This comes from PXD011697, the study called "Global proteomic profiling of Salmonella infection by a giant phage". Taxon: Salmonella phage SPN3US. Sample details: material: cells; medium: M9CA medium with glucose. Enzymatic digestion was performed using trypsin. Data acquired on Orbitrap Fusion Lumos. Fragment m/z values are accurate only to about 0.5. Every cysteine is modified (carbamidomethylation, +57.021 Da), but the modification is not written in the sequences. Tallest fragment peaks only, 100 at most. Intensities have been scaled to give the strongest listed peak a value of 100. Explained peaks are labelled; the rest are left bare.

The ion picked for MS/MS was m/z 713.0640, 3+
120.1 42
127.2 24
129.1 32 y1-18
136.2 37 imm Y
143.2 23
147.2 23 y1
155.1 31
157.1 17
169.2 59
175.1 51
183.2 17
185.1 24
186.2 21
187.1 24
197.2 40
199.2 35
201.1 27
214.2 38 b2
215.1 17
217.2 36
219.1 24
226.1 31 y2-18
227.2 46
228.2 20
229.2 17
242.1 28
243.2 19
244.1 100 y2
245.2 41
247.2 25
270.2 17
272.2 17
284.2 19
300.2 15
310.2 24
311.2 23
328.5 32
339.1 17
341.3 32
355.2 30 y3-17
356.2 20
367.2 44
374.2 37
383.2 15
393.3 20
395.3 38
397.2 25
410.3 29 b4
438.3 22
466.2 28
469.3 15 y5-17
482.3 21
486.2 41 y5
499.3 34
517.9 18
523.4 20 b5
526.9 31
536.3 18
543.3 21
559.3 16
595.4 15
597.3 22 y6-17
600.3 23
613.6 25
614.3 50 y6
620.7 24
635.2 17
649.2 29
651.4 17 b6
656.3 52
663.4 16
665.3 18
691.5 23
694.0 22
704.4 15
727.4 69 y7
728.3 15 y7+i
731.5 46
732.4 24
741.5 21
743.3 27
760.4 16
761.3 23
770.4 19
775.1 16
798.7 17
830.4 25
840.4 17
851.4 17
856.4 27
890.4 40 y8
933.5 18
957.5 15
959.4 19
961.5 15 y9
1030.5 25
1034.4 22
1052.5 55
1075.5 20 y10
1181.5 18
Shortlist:
  VNPVLQLNLANAYLQGGQPK (almost certain)
Modifications: none; Theoretical neutral mass: 2136.1691 Da; Precursor error: +0.5 ppm; Backbone bonds with an ion: 12 of 19; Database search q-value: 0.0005; Precursor neutral mass: 2136.170 Da; Order taken from the database: V1-N2, P3-V4, L7-A10, G16-Q18